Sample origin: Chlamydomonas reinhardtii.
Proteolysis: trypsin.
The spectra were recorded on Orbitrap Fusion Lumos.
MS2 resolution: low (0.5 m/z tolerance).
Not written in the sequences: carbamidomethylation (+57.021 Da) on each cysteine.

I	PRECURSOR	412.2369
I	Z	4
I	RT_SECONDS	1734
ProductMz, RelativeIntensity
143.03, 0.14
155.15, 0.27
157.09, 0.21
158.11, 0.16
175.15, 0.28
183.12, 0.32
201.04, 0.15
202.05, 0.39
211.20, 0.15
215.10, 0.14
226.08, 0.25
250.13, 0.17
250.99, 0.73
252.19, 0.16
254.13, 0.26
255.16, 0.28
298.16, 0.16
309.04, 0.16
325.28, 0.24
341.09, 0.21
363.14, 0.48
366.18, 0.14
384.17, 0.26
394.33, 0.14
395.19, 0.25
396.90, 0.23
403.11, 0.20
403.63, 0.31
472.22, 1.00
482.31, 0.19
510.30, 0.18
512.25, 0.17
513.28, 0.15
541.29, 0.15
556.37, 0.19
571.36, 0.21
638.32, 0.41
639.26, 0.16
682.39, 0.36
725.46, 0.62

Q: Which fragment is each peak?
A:
175.15: y1
638.32: y5
512.25: y9 2+
298.16: b3
395.19: b4-H2O
157.09: a2 or y1-H2O
384.17: b8 2+ or y6 2+
510.30: y4 or b5
639.26: y5 isotope

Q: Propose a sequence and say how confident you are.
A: LAIDPLSGLKKGYDR
How sure: 99%

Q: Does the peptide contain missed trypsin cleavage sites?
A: 2; cleavage was missed after K10 and K11.

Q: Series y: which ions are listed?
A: y1, y5 and y9.